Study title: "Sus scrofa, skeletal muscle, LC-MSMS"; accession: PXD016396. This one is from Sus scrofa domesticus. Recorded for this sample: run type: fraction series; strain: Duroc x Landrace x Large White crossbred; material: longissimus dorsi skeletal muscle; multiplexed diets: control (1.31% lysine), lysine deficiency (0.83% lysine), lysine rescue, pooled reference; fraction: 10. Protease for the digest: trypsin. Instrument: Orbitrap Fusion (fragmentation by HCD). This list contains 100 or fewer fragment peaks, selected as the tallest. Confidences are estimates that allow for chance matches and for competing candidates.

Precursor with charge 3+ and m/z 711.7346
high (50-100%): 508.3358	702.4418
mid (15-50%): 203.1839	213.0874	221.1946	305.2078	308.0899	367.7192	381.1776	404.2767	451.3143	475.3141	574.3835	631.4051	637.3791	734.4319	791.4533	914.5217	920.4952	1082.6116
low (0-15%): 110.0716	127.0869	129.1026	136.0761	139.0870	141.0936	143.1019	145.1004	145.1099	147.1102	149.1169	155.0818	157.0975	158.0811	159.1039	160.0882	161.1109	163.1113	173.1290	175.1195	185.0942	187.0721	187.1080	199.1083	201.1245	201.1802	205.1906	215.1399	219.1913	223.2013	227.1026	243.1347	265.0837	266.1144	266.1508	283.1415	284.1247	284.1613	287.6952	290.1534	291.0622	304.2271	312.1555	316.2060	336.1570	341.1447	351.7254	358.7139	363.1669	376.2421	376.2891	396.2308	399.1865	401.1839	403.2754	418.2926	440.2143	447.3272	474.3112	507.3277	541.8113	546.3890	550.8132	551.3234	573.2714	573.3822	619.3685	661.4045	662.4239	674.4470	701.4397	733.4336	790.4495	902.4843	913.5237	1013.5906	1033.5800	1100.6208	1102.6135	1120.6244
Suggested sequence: [iTRAQ8plex]-VAVGAPDVSIEGPEGK[iTRAQ8plex]
Assignment confidence: 99%
Calculated monoisotopic mass: 2132.1939 Da
Bond coverage: 14 of 15
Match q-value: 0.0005
Observed mass: 2132.182 Da
Stretches of unproven order: P6-D7
Matched peaks:
- 451.3143: y1
- 508.3358: y2
- 637.3791: y3
- 734.4319: y4
- 367.7192: y4++
- 791.4533: y5
- 396.2308: y5++
- 920.4952: y6
- 1033.5800: y7
- 404.2767: b1
- 475.3141: b2
- 574.3835: b3
- 631.4051: b4
- 702.4418: b5
- 914.5217: b7
- 1013.5906: b8
- 1100.6208: b9
- 619.3685: y3-H2O
- 358.7139: y4-H2O++
- 902.4843: y6-H2O
- 1082.6116: b9-H2O
- 546.3890: a3
- 674.4470: a5
- 127.0869: int GP-CO
- 129.1026: int VG-CO
- 155.0818: int GP
- 157.0975: int VG
- 173.1290: int SI-CO
- 187.0721: int EG
- 187.1080: int VS
- 199.1083: int PE-CO
- 201.1245: int SI
- 213.0874: int PD
- 215.1399: int IE-CO
- 227.1026: int PE
- 243.1347: int IE
- 284.1247: int APD
- 312.1555: int PDV
- 341.1447: int GAPD
- 399.1865: int PDVS